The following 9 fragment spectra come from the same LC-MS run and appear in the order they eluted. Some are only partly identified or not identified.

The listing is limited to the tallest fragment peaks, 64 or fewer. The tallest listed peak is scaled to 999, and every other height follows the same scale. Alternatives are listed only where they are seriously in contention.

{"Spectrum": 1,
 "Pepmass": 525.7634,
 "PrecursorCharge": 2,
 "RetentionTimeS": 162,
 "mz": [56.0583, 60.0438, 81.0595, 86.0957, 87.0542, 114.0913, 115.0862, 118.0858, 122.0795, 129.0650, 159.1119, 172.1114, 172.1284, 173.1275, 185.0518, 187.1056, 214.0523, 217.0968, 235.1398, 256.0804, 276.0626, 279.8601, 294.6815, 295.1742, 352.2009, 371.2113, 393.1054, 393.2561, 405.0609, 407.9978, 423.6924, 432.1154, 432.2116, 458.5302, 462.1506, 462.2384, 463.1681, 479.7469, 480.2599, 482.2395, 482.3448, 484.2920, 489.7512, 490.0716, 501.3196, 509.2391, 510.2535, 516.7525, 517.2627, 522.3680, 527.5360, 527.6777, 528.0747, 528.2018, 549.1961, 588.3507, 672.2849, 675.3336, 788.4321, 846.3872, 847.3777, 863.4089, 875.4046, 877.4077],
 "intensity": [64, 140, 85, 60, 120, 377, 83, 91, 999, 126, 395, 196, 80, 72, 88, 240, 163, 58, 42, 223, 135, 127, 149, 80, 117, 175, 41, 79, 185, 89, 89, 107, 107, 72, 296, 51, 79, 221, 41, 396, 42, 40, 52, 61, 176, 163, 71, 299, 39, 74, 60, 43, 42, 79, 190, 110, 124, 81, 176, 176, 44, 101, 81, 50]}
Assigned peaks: 501.3196 [y4] | 588.3507 [y5 +S] | 294.6815 [y5++] | 352.2009 [y6++ +D] | 863.4089 [y7 +C[Carbamidomethyl]] | 432.2116 [y7++] | 187.1056 [b2 +SV] | 549.1961 [b5 +C[Carbamidomethyl]DS] | 875.4046 [b8 +LGR] | 371.2113 [y3-NH3] | 484.2920 [y4-NH3] | 846.3872 [y7-NH3] | 423.6924 [y7-NH3++] | 60.0438 [a1] | 159.1119 [a2] | 516.7525 [p-NH3++] | 86.0957 [imm(L/I)]
Call: SVC[Carbamidomethyl]DSLGRR as its M+1 isotope
Assignment confidence: confident, 98%
Explained intensity: 30%
Species: Equus caballus

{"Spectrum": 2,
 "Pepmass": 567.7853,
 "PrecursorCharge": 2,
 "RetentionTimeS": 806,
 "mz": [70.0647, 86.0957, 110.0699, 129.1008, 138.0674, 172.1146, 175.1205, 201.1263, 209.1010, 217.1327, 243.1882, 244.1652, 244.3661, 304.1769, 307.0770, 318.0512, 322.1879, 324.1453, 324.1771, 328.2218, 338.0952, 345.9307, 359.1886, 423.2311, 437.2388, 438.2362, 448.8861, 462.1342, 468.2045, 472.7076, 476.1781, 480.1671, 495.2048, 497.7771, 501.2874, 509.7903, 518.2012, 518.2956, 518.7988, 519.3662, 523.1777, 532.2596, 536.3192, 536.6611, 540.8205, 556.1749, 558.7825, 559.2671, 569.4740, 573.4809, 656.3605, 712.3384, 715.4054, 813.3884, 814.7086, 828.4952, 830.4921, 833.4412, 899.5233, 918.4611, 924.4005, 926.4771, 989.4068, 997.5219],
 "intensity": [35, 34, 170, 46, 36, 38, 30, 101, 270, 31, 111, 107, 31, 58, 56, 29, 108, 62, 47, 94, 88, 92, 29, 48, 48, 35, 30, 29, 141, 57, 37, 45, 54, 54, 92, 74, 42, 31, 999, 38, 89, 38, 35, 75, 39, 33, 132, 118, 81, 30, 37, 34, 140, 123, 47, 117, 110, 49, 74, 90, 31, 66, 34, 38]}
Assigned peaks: 175.1205 [y1 +R] | 712.3384 [y6] | 813.3884 [y7 +T] | 926.4771 [y8 +I] | 997.5219 [y9 +A] | 209.1010 [b2 +HA] | 322.1879 [b3 +I] | 423.2311 [b4 +T] | 536.3192 [b5 +I] | 304.1769 [b6++ +A] | 501.2874 [y5-H3PO4] | 715.4054 [y7-H3PO4] | 828.4952 [y8-H3PO4] | 899.5233 [y9-H3PO4] | 518.7988 [p-H3PO4++] | 558.7825 [p-H2O++] | 559.2671 [p-NH3++] | 328.2218 [int ITI] | 86.0957 [imm(L/I)] | 110.0699 [imm(H)]
Call: HAITIAVS[Phospho]SR
Assignment confidence: possible, 45%
Next best: HAITIAVSS[Phospho]R (unlikely, 35%)
Localization is not certain.

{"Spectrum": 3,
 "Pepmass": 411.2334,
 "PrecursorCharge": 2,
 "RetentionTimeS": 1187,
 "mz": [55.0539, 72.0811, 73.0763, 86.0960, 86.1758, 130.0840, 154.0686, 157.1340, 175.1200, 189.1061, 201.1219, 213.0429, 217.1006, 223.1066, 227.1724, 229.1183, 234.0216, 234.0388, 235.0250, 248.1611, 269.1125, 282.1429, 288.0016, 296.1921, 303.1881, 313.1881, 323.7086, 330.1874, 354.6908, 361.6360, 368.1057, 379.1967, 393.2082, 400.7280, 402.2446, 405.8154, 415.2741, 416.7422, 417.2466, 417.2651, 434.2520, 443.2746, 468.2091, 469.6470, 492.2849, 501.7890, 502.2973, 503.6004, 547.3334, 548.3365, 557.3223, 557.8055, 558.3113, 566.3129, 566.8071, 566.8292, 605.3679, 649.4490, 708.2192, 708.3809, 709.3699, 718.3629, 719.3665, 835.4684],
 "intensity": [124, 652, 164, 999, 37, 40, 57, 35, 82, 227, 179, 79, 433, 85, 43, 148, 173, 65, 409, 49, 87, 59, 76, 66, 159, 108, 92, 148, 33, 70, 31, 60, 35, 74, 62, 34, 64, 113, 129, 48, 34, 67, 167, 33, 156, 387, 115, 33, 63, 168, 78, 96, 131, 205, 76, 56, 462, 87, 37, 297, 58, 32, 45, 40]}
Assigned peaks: 248.1611 [y2 +TK] | 379.1967 [y3 +M] | 492.2849 [y4 +I] | 605.3679 [y5 +L] | 303.1881 [y5++] | 708.3809 [y6 +C] | 354.6908 [y6++] | 217.1006 [b2 +LC] | 330.1874 [b3 +L] | 443.2746 [b4 +I] | 130.0840 [y1-NH3] | 189.1061 [a2] | 415.2741 [a4] | 86.0960 [imm(L/I)]
Call: LCLIMTK
Assignment confidence: probable, 90%
Precursor mass error: -3.4 ppm
Explained intensity: 37%
Species: Equus caballus

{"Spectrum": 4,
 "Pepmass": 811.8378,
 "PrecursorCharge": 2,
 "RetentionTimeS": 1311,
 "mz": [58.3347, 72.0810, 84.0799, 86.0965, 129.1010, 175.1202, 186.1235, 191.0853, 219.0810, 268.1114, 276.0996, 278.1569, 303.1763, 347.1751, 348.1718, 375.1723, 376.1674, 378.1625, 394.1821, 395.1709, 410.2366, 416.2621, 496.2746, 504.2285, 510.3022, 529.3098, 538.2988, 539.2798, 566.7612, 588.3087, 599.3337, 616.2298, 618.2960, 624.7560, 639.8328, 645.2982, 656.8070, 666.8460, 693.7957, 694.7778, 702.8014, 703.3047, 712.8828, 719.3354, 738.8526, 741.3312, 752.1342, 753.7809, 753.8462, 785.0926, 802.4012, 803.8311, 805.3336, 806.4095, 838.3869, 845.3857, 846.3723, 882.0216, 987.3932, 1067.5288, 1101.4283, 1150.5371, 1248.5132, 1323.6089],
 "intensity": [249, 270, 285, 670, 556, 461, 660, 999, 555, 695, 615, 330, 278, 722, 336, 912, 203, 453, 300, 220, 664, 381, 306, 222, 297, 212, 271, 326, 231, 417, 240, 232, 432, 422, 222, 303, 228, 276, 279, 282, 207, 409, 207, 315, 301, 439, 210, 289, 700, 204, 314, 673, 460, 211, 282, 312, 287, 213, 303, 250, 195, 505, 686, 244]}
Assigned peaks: 175.1202 [y1 +R] | 303.1763 [y2 +Q] | 416.2621 [y3 +L] | 588.3087 [y5 +GD] | 987.3932 [y8 +TS[Phospho]M] | 1101.4283 [y9 +N] | 1248.5132 [y10 +F] | 624.7560 [y10++] | 702.8014 [y12++ +GV] | 219.0810 [b2 +SM] | 276.0996 [b3 +G] | 375.1723 [b4 +V] | 1150.5371 [y10-H3PO4] | 693.7957 [y12-H2O++] | 719.3354 [y13-H3PO4++] | 504.2285 [b5-H2O] | 191.0853 [a2] | 347.1751 [a4] | 72.0810 [imm(V)] | 86.0965 [imm(L/I)]
Call: SMGVFNTS[Phospho]MGDLQR
Assignment confidence: likely, 75%
Next best: SMGVFNT[Phospho]SMGDLQR (unlikely, 20%)
Localization is not certain.
Species: Equus caballus

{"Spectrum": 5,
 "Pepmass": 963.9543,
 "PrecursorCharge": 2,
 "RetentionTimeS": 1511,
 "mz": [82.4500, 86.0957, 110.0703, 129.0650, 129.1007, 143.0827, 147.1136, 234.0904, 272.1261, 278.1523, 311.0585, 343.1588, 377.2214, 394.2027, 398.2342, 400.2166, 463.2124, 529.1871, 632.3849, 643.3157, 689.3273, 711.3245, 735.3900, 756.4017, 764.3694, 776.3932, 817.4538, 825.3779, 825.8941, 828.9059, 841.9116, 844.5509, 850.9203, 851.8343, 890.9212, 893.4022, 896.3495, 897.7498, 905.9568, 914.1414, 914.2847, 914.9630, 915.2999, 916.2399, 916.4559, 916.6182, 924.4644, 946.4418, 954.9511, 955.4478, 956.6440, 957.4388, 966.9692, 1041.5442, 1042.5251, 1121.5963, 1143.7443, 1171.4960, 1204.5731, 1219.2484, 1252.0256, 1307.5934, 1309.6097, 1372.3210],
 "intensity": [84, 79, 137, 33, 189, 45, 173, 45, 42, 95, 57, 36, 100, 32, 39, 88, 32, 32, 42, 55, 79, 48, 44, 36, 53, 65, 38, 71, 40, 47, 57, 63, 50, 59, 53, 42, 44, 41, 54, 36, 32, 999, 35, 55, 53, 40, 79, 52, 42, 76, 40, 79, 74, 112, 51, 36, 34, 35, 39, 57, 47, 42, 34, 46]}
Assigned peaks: 147.1136 [y1 +K] | 278.1523 [y2 +M] | 377.2214 [y3 +V] | 643.3157 [y5 +HE] | 756.4017 [y6 +L] | 1041.5442 [y9 +GDL] | 1307.5934 [y11 +S[Phospho]V] | 143.0827 [b2 +AA] | 272.1261 [b3 +E] | 400.2166 [b4 +K] | 1171.4960 [b11] | 711.3245 [b13++ +LH] | 825.3779 [b15++ +EV] | 129.1007 [y1-H2O] | 689.3273 [b7-H3PO4] | 776.3932 [b15-H3PO4++] | 841.9116 [b16-H3PO4++] | 914.9630 [p-H3PO4++] | 954.9511 [p-H2O++] | 955.4478 [p-NH3++] | 86.0957 [imm(L/I)] | 110.0703 [imm(H)]
Call: AAEKGYS[Phospho]VGDLLHEVMK
Assignment confidence: probable, 95%
Precursor mass error: -0.9 ppm
Explained intensity: 57%
Species: Equus caballus

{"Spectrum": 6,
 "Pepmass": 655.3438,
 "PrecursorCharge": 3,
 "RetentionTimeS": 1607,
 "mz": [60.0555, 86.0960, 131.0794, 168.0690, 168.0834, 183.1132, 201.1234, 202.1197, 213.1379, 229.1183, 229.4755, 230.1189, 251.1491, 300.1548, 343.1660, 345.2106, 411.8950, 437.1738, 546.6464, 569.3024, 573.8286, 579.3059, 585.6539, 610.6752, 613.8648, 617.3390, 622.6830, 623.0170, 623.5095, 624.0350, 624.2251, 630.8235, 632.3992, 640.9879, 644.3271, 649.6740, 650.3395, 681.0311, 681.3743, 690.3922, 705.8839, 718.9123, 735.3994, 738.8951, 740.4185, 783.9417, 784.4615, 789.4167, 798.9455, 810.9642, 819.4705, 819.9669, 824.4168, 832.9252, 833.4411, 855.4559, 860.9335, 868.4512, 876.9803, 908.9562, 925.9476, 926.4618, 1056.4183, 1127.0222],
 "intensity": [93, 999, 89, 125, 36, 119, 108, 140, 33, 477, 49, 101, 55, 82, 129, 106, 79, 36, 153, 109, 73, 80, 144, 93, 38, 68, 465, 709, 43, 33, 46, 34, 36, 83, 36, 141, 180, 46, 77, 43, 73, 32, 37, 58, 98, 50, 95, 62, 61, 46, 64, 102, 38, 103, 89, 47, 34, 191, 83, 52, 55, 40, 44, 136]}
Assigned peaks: 681.3743 [y10++] | 738.8951 [y11++ +D] | 789.4167 [y12++ +T] | 832.9252 [y13++ +S] | 868.4512 [y14++ +A] | 579.3059 [y14+++] | 229.1183 [b2 +LD] | 300.1548 [b3 +A] | 632.3992 [y10-H3PO4++] | 740.4185 [y12-H3PO4++] | 783.9417 [y13-H3PO4++] | 824.4168 [y13-NH3++] | 819.4705 [y14-H3PO4++] | 876.9803 [y15-H3PO4++] | 201.1234 [a2] | 622.6830 [p-H3PO4+++] | 649.6740 [p-NH3+++] | 86.0960 [imm(L/I)] | 230.1189 [b2 13C] | 623.0170 [p-H3PO4+++ 13C] | 819.9669 [y14-H3PO4++ 13C]
Call: LDASTDPVRVLS[Phospho]WLRR
Assignment confidence: possible, 60%

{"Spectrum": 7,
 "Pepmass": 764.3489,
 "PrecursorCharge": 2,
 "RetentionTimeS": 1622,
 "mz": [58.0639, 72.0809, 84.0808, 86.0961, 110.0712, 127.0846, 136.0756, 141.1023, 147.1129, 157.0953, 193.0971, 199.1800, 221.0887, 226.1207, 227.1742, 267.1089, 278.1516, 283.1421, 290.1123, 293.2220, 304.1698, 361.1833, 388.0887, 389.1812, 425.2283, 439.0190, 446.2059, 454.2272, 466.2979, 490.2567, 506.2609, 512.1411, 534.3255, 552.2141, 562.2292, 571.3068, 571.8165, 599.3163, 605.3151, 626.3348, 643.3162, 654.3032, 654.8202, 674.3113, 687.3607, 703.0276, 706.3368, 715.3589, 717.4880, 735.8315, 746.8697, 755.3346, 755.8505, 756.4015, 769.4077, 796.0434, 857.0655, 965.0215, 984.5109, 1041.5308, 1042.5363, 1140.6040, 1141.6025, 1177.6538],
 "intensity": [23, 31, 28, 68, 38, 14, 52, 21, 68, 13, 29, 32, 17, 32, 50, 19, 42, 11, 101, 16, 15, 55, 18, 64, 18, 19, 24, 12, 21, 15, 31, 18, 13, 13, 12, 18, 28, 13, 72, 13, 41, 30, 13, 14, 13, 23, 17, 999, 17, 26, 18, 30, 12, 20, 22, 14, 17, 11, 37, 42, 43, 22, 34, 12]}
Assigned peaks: 147.1129 [y1 +K] | 278.1516 [y2 +M] | 506.2609 [y4 +EV] | 643.3162 [y5 +H] | 756.4015 [y6 +L] | 984.5109 [y8 +DL] | 1041.5308 [y9 +G] | 1140.6040 [y10 +V] | 654.3032 [y11++ +S[Phospho]] | 735.8315 [y12++ +Y] | 221.0887 [b2 +GY] | 388.0887 [b3 +S[Phospho]] | 605.3151 [y11-H3PO4++] | 290.1123 [b3-H3PO4] | 389.1812 [b4-H3PO4] | 446.2059 [b5-H3PO4] | 674.3113 [b7-H3PO4] | 193.0971 [a2] | 715.3589 [p-H3PO4++] | 755.3346 [p-H2O++] | 157.0953 [int VG] | 199.1800 [int LL-CO] | 227.1742 [int LL] | 267.1089 [int HE] | 72.0809 [imm(V)] | 84.0808 [imm(K-NH3)] | 86.0961 [imm(L/I)] | 110.0712 [imm(H)] | 136.0756 [imm(Y)] | 1042.5363 [y9 13C]
Call: GYS[Phospho]VGDLLHEVMK
Assignment confidence: confident, 99%
Precursor mass error: -0.5 ppm
Explained intensity: 77%
Species: Equus caballus

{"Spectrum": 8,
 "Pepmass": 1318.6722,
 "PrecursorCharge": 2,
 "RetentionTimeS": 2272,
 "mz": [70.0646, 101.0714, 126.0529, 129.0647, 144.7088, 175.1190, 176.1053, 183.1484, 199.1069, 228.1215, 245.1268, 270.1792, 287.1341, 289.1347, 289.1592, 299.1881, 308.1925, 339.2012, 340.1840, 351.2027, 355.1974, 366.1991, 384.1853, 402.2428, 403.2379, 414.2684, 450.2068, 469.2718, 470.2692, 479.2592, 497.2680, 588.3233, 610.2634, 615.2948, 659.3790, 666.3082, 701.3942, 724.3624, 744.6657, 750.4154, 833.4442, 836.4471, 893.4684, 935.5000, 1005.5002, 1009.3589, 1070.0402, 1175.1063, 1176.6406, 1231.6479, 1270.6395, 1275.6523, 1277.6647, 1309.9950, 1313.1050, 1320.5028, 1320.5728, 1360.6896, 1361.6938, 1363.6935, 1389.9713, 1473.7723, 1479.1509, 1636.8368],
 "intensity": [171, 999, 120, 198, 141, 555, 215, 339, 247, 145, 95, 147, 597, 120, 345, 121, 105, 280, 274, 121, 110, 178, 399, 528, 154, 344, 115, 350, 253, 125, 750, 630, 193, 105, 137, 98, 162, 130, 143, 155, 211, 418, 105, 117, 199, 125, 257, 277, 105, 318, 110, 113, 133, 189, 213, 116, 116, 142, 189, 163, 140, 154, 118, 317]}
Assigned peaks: 175.1190 [y1 +R] | 289.1592 [y2 +N] | 402.2428 [y3 +I] | 588.3233 [y4 +W] | 701.3942 [y5 +I] | 1231.6479 [y10] | 1360.6896 [y11 +E] | 1473.7723 [y12 +I] | 1636.8368 [y13 +Y] | 1070.0402 [y17++] | 1175.1063 [y19++ +PL] | 287.1341 [b3 +SAQ] | 384.1853 [b4 +P] | 497.2680 [b5 +L] | 836.4471 [b8 +PEI] | 1275.6523 [b11 +YYI] | 479.2592 [b5-H2O] | 469.2718 [a5] | 308.1925 [int PLP] | 339.2012 [int QPL] | 340.1840 [int LPE] | 666.3082 [int PEIYY] | 70.0646 [imm(P)] | 101.0714 [imm(Q)] | 1361.6938 [y11 13C]
Call: SAQPLPEIYYIEGTLQMIWINR as its M+1 isotope
Assignment confidence: probable, 90%
Explained intensity: 58%
Species: Equus caballus

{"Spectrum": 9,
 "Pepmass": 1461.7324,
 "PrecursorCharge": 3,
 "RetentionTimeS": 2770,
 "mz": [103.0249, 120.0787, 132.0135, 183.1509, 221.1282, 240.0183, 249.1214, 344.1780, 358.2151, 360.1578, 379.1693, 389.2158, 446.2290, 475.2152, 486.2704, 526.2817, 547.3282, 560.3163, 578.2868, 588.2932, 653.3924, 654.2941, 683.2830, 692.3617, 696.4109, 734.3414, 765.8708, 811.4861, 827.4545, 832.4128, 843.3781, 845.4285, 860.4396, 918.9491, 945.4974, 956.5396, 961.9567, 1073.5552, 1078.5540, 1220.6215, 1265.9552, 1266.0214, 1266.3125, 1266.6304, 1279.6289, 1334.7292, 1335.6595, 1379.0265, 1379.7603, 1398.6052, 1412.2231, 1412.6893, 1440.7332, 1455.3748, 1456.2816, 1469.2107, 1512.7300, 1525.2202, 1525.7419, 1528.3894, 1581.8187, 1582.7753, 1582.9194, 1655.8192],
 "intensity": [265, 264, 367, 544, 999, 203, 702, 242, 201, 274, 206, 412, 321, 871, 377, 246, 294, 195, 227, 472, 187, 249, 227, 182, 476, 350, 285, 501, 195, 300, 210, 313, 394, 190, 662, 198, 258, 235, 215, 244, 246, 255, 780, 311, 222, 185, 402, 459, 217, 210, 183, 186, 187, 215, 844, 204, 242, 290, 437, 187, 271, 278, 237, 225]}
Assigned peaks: 860.4396 [y7] | 1525.2202 [y26++] | 1335.6595 [y34+++] | 249.1214 [b2 +TF] | 475.2152 [b4 +EP] | 588.2932 [b5 +L] | 832.4128 [b7 +PF] | 945.4974 [b8 +L] | 1073.5552 [b9 +Q] | 1220.6215 [b10 +F] | 1512.7300 [y12-NH3] | 360.1578 [b3-H2O] | 221.1282 [a2] | 1455.3748 [p-H2O+++] | 344.1780 [int LTE] | 389.2158 [int FLQ] | 120.0787 [imm(F)]
Call: TFEPLPFLQFINLGC[Carbamidomethyl]NLLTELSFGTFQAWHGMQFLHK as its M+1 isotope
Assignment confidence: unlikely, 35%
Next best: TFEPLPFLQFINLGC[Carbamidomethyl]NLLTELSFGTFQ[Deamidated]AWHGMQFLHK (unlikely, 20%); TFEPLPFLQFINLGC[Carbamidomethyl]N[Deamidated]LLTELSFGTFQAWHGMQFLHK (unlikely, 15%); TFEPLPFLQFIN[Deamidated]LGC[Carbamidomethyl]NLLTELSFGTFQAWHGMQFLHK (unlikely, 10%)
Species: Equus caballus

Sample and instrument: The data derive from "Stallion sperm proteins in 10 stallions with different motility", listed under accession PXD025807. The sample was prepared from Equus caballus. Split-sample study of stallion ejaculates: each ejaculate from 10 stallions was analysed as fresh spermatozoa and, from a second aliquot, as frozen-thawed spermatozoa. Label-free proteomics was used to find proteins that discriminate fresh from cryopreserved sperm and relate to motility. Sample details: material: spermatozoa; method: reversed-phase UHPLC, positive ESI, Q-TOF, auto MS/MS, label-free. The protease here was trypsin. Precursors were fragmented using CID.